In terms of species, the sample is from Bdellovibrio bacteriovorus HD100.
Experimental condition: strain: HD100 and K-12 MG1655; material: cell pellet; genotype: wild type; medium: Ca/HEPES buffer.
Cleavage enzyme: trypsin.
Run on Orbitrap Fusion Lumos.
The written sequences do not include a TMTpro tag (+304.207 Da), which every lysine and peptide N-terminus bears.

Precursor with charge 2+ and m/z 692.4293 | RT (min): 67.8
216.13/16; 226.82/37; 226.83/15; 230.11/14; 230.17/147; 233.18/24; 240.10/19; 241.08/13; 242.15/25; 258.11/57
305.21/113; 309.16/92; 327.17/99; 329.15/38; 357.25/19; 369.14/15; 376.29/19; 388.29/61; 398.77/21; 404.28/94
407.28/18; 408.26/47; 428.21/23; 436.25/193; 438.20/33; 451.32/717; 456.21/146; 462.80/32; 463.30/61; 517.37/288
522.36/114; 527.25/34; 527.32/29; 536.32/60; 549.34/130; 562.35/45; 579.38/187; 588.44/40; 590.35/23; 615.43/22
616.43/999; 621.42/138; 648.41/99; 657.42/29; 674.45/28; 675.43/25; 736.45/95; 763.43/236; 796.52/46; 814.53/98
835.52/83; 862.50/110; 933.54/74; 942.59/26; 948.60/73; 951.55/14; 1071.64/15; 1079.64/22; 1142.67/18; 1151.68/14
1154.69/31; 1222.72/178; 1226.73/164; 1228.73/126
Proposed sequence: MLVDVAK
Chance of being right: 60%
Other candidates: MIVDVAK (35%)
I/L variants: identical fragment masses.
Precursor neutral mass: 1382.844 Da
Labelled peaks (first sequence): 451.32: y1 | 763.43: b4 | 436.25: b1 | 621.42: y3 | 549.34: b2 | 522.36: y2 | 305.21: cleaved tag | 862.50: b5 | 648.41: b3 | 736.45: y4 | 835.52: y5 | 933.54: b6 | 948.60: y6 | 408.26: a1